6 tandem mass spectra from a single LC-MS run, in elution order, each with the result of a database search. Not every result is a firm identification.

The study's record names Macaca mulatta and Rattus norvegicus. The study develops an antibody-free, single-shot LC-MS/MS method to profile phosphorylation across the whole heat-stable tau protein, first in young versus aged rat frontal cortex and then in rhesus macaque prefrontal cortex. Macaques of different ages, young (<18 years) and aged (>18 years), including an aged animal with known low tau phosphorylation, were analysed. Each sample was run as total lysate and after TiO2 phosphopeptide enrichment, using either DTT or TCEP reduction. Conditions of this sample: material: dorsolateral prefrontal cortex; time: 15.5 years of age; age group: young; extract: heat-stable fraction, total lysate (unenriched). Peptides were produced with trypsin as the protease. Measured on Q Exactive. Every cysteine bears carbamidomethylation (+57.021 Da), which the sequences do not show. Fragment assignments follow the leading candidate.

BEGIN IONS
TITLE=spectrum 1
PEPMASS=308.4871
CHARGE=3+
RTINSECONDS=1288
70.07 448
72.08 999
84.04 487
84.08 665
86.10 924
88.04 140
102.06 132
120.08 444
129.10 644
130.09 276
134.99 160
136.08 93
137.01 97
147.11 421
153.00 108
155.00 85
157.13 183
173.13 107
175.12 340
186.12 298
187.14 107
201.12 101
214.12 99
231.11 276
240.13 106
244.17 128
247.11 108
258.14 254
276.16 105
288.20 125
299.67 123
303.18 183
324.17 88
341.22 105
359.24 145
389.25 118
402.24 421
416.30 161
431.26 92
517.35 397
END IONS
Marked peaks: none
ID: unidentified
Measured neutral mass: 922.439 Da

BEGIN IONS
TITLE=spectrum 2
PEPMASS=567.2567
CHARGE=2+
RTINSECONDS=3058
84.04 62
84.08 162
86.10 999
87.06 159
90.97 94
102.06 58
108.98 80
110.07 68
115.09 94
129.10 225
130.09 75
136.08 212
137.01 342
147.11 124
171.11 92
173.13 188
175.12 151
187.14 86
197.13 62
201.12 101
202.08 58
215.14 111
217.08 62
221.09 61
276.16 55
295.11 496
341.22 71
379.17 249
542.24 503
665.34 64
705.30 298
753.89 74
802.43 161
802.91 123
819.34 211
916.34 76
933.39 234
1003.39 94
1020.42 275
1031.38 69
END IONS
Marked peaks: none
ID: no reliable match
Measured neutral mass: 1132.499 Da

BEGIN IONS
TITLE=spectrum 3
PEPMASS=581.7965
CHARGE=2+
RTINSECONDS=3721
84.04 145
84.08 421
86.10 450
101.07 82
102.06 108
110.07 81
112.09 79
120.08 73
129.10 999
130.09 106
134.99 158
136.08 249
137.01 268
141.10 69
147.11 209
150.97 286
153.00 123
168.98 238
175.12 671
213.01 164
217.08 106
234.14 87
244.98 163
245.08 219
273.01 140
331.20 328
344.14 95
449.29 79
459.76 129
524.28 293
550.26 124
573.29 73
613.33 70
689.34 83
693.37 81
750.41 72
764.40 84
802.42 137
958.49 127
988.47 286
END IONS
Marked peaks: none
ID: none found
Measured neutral mass: 1161.578 Da

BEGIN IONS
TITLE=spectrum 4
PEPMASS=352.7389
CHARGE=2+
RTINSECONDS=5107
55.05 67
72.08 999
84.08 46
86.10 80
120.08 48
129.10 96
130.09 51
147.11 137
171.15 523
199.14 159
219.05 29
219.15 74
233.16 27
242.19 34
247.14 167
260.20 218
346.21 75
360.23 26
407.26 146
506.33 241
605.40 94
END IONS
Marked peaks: none
ID: no reliable match
Measured neutral mass: 703.463 Da

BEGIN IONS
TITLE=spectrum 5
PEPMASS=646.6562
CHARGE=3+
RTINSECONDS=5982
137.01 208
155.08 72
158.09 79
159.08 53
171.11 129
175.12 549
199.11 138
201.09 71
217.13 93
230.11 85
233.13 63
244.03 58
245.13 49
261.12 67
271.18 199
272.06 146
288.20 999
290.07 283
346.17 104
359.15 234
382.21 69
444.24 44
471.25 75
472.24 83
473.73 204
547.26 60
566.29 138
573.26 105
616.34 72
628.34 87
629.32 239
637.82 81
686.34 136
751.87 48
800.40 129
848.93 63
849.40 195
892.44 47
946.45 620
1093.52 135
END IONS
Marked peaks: none
ID: no peptide assigned
Measured neutral mass: 1936.947 Da
A peptide near this m/z would explain some peaks: TPFPYITCHR, 2+, precursor 646.32. Ions: 175.12 -> y1+, 199.11 -> b2+, 346.17 -> b3+, 573.26 -> y4+, 686.34 -> y5+, 849.40 -> y6+, 946.45 -> y7+, 1093.52 -> y8+

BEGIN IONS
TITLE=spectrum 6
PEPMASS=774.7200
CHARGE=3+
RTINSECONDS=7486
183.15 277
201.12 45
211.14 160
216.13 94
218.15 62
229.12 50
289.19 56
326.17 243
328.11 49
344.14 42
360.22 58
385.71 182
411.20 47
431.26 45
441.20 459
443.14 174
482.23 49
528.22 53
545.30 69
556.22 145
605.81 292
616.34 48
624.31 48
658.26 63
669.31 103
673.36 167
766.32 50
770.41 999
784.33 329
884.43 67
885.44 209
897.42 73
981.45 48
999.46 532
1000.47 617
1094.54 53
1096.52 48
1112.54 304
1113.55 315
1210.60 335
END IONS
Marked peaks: none
ID: no reliable match
Measured neutral mass: 2321.138 Da